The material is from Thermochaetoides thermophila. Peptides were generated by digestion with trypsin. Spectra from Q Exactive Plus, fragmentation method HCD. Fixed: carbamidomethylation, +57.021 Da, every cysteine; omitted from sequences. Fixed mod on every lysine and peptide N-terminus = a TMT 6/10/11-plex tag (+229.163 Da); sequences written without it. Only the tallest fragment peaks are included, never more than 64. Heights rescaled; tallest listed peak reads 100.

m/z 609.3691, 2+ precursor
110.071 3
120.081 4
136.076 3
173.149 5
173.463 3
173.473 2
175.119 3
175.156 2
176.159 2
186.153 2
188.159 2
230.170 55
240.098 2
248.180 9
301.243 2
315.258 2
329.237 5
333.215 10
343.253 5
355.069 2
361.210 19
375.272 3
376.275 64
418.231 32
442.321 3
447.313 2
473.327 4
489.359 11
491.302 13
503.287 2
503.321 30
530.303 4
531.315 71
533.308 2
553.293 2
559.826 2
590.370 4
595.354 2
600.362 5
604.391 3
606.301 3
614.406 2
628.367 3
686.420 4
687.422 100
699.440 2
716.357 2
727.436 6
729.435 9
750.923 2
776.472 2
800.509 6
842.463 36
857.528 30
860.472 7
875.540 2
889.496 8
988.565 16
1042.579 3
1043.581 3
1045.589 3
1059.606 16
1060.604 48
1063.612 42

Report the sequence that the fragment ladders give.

The precursor at m/z 609.3691 with charge 2+ has a neutral mass of 1216.724 Da.

y ions in order from the C-terminus, measured from water plus a proton (19.018):
y1 376.275: +357.257 = K(+229.16)
y2 491.302: +115.027 = D
y3 590.370: +99.068 = V
y4 687.422: +97.052 = P
y5 800.509: +113.087 = L/I
y6 857.528: +57.019 = G
Subtract the last y ion from the whole peptide (MH+): 360.20 = M with the terminal +229.16

b series, read from the N-terminus, starting from a proton (1.007):
b1 361.210: +360.203 = M with the terminal +229.16
b2 418.231: +57.021 = G
b3 531.315: +113.084 = L/I
b4 628.367: +97.052 = P
b5 727.436: +99.069 = V
b6 842.463: +115.027 = D
How far from the last b ion to MH+ minus water? 357.26 = K(+229.16)

We match the spectrum to MGLPVDK, calculated mass 1216.726 Da. The masses do not tell L from I, so that choice is not read from the ladders.

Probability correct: 0.99
Ion assignments: 230.170 (whole tag), 333.215 (a1), 361.210 (b1), 376.275 (y1), 418.231 (b2), 491.302 (y2), 503.321 (a3), 531.315 (b3), 590.370 (y3), 600.362 (precursor-H2O++), 628.367 (b4), 687.422 (y4), 699.440 (a5), 727.436 (b5), 800.509 (y5), 842.463 (b6), 857.528 (y6)